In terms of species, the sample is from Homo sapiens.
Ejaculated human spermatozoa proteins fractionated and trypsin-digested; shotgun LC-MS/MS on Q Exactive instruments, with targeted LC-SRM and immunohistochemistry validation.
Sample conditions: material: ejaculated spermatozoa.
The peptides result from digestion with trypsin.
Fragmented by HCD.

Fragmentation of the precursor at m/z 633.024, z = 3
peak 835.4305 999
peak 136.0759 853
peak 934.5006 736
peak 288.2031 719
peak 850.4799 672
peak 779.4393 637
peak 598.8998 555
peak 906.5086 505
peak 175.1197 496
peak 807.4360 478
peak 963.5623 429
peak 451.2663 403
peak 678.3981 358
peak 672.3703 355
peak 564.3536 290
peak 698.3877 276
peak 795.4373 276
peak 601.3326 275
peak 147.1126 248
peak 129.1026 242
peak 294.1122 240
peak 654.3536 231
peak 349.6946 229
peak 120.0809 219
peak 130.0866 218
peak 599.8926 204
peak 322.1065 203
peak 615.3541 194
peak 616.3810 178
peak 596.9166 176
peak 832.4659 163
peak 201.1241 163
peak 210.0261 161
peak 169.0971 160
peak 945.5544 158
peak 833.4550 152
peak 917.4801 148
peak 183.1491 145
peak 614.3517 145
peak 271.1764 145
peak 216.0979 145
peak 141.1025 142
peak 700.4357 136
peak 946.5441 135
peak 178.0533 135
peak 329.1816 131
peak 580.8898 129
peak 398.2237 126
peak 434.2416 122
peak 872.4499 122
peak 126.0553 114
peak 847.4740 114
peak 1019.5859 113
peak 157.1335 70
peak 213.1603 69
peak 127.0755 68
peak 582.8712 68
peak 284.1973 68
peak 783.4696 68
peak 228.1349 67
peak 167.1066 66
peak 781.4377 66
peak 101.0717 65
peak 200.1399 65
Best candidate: TVRDISYVLATNIYLR
Reliability: firm
Calculated mass: 1896.0469 Da
Intensity explained: 64%
From protein: Probable C-mannosyltransferase DPY19L2 (DPY19L2, Q6NUT2)
Species: Homo sapiens
Assignments: y(1) 175.1197 | y(2) 288.2031 | y(3) 451.2663 | y(4) 564.3536 | y(5) 678.3981 | y(6) 779.4393 | y(7) 850.4799 | y(8) 963.5623 | b(2) 201.1241 | b(6) 672.3703 | b(7) 835.4305 | b(8) 934.5006 | y(2)-NH3 271.1764 | y(3)-NH3 434.2416 | y(7)-H2O 832.4659 | y(7)-NH3 833.4550 | y(8)-H2O 945.5544 | y(8)-NH3 946.5441 | b(6)-H2O 654.3536 | b(8)-NH3 917.4801 | b(11)-H2O++ 601.3326 | a(7) 807.4360 | a(8) 906.5086 | int NI-CO 200.1399 | int VL 213.1603 | int TN 216.0979 | int NI 228.1349 | int VLA 284.1973 | int TNI 329.1816 | imm(Y) 136.0759